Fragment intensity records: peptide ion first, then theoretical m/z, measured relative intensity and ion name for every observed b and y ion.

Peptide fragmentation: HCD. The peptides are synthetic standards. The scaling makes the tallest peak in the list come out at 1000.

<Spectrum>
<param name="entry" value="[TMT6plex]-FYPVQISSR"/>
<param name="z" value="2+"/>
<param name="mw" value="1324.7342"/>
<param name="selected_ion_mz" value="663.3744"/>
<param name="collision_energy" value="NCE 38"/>
<mz>175.119 262.151 349.183 377.239 393.727 462.267 475.259 540.302 590.326 637.355 689.394 736.423 786.447 864.482 949.510 977.566 1064.598</mz>
<intensity>380 90 100 1000 20 90 10 960 100 80 60 460 850 470 500 90 60</intensity>
<ann>"y1" "y2" "y3" "b1" "y7++" "y4" "y8++" "b2" "y5" "b3" "y6" "b4" "y7" "b5" "y8" "b6" "b7"</ann>
</Spectrum>

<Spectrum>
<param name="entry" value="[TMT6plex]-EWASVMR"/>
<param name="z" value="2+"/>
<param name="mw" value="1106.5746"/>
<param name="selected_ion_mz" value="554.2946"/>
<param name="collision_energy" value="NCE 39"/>
<mz>175.119 306.159 359.213 405.228 492.260 563.297 616.329 703.361 749.376 802.430</mz>
<intensity>1000 80 400 40 70 150 370 830 500 390</intensity>
<ann>"y1" "y2" "b1" "y3" "y4" "y5" "b3" "b4" "y6" "b5"</ann>
</Spectrum>

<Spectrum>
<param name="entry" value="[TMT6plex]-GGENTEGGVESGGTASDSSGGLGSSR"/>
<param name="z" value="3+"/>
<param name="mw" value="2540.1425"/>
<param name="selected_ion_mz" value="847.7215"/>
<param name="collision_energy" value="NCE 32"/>
<mz>175.119 262.151 349.183 406.204 519.289 540.749 576.310 587.299 633.331 688.346 720.363 807.396 817.389 874.410 922.422 931.432 1009.454 1030.500 1080.492 1159.543 1181.539 1238.561 1246.575 1295.582 1303.596 1382.614 1511.657</mz>
<intensity>60 90 110 360 70 40 100 160 240 180 270 430 440 270 450 1000 810 550 420 400 90 170 120 220 100 150 100</intensity>
<ann>"y1" "y2" "y3" "y4" "y5" "y12++" "y6" "b4" "y7" "b5" "y8" "y9" "b6" "b7" "y10" "b8" "y11" "b9" "y12" "b10" "y13" "y14" "b11" "y15" "b12" "y16" "y17"</ann>
</Spectrum>

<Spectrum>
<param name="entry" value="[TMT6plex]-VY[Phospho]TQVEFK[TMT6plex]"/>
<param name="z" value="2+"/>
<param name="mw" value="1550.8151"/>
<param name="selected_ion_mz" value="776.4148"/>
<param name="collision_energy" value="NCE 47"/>
<mz>329.239 376.276 523.344 572.268 652.387 673.316 751.455 801.375 879.514 900.443 980.561 1029.486</mz>
<intensity>1000 490 410 330 180 160 70 320 40 50 30 30</intensity>
<ann>"b1" "y1" "y2" "b2" "y3" "b3" "y4" "b4" "y5" "b5" "y6" "b6"</ann>
</Spectrum>

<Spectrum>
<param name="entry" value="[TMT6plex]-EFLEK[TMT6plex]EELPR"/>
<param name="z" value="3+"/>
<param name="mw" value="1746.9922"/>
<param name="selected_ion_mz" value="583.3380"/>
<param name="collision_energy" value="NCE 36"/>
<mz>175.119 272.172 359.213 385.256 500.803 506.281 514.298 553.337 565.324 617.858 619.365 621.866 643.341 682.379 695.401 738.921 748.408 787.448</mz>
<intensity>140 110 140 200 150 90 130 150 60 320 70 80 20 1000 240 330 80 160</intensity>
<ann>"y1" "y2" "b1" "y3" "y6++" "b2" "y4" "b5++" "y7++" "b6++" "b3" "y8++" "y5" "b7++" "y9++" "b8++" "b4" "b9++"</ann>
</Spectrum>

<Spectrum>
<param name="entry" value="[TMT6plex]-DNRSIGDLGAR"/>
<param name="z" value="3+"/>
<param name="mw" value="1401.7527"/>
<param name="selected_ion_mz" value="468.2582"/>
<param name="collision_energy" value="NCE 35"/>
<mz>175.119 246.156 303.178 308.174 345.197 351.690 408.232 416.262 436.743 459.240 472.767 494.256 529.789 531.289 550.799 579.309 588.310 614.828 615.341 701.394 788.426</mz>
<intensity>300 20 100 170 680 70 30 740 30 50 30 970 1000 80 90 380 380 160 90 90 110</intensity>
<ann>"y1" "y2" "y3" "b3++" "b1" "b4++" "b5++" "y4" "b6++" "b2" "y9++" "b7++" "y10++" "y5" "b8++" "b9++" "y6" "b10++" "b3" "y7" "y8"</ann>
</Spectrum>

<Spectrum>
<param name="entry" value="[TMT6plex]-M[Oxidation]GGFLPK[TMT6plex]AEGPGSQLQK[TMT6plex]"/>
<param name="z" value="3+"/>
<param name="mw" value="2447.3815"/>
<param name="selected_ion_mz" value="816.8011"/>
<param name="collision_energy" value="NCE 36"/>
<mz>376.276 377.206 493.795 504.334 603.359 617.418 638.317 703.399 731.910 751.401 832.509 849.501 852.463 889.530 906.043 916.492 973.034 986.583 1008.088 1036.599 1043.605 1172.647 1243.684 1697.995</mz>
<intensity>820 90 90 390 150 280 120 240 130 250 120 1000 70 140 180 90 60 400 140 570 820 240 270 80</intensity>
<ann>"y1" "b1" "y7++" "y2" "b7++" "y3" "b4" "b9++" "b10++" "b5" "y5" "y12++" "b13++" "y6" "y13++" "b14++" "b15++" "y7" "y15++" "y16++" "y8" "y9" "y10" "y12"</ann>
</Spectrum>